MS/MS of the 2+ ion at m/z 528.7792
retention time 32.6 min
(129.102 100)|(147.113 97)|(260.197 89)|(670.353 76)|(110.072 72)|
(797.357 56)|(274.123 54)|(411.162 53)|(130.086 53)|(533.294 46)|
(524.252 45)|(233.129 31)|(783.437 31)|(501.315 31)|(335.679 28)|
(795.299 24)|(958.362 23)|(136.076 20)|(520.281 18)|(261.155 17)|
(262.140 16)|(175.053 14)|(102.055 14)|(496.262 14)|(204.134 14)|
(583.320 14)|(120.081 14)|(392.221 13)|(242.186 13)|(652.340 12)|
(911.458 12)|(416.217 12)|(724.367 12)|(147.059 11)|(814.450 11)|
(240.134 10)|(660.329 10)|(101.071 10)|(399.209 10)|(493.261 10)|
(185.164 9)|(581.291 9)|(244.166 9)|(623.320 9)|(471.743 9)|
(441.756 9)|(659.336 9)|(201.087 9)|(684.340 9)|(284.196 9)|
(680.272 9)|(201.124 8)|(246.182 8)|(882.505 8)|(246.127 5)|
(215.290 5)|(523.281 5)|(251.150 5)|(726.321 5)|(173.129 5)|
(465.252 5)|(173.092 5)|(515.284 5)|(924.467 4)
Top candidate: ACVIHGTDLK
P(correct): 0.99
Modifications: none | Elemental formula: C45H77N13O14S | Bond coverage: 8 of 9 | From protein: Sodium/potassium-transporting ATPase subunit alpha-3 (Atp1a3, Q6PIC6) | Neutral mass: 1055.544 Da | Order taken from the database: T7-D8
What each peak is:
(129.102 100) [y1-H2O]|(147.113 97) [y1]|(260.197 89) [y2]|(670.353 76) [y6]|(110.072 72) [immonium H]|
(797.357 56) [b8]|(274.123 54) [b3]|(411.162 53) [internal HGTD]|(130.086 53) [y1-NH3]|(533.294 46) [y5]|
(524.252 45) [unassigned]|(233.129 31) [unassigned]|(783.437 31) [y7]|(501.315 31) [unassigned]|(335.679 28) [y6 2+]|
(795.299 24) [unassigned]|(958.362 23) [unassigned]|(136.076 20) [unassigned]|(520.281 18) [unassigned]|(261.155 17) [unassigned]|
(262.140 16) [unassigned]|(175.053 14) [b2]|(102.055 14) [unassigned]|(496.262 14) [unassigned]|(204.134 14) [unassigned]|
(583.320 14) [unassigned]|(120.081 14) [unassigned]|(392.221 13) [y7 2+]|(242.186 13) [y2-H2O]|(652.340 12) [y6-H2O]|
(911.458 12) [unassigned]|(416.217 12) [unassigned]|(724.367 12) [unassigned]|(147.059 11) [a2]|(814.450 11) [unassigned]|
(240.134 10) [unassigned]|(660.329 10) [unassigned]|(101.071 10) [unassigned]|(399.209 10) [unassigned]|(493.261 10) [y9 2+]|
(185.164 9) [unassigned]|(581.291 9) [b6]|(244.166 9) [unassigned]|(623.320 9) [unassigned]|(471.743 9) [unassigned]|
(441.756 9) [y8 2+]|(659.336 9) [unassigned]|(201.087 9) [unassigned]|(684.340 9) [unassigned]|(284.196 9) [unassigned]|
(680.272 9) [unassigned]|(201.124 8) [unassigned]|(246.182 8) [unassigned]|(882.505 8) [y8]|(246.127 5) [a3]|
(215.290 5) [unassigned]|(523.281 5) [unassigned]|(251.150 5) [internal IH]|(726.321 5) [unassigned]|(173.129 5) [unassigned]|
(465.252 5) [unassigned]|(173.092 5) [unassigned]|(515.284 5) [y5-H2O]|(924.467 4) [unassigned]

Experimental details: Organism of origin: Mus musculus. Label-free total protein approach proteomics comparing young (1 month) and aged (22 month) mouse brains. Hippocampus, frontal cortex and cerebellum from five animals per age group were analysed to assess age-related changes in energy metabolism and neurotransmission proteins. Sample conditions: strain: C57BL/10J; extract: SDS lysate, MED FASP LysC and trypsin digest. Digestion protease: trypsin. Acquisition: HCD on Q Exactive HF.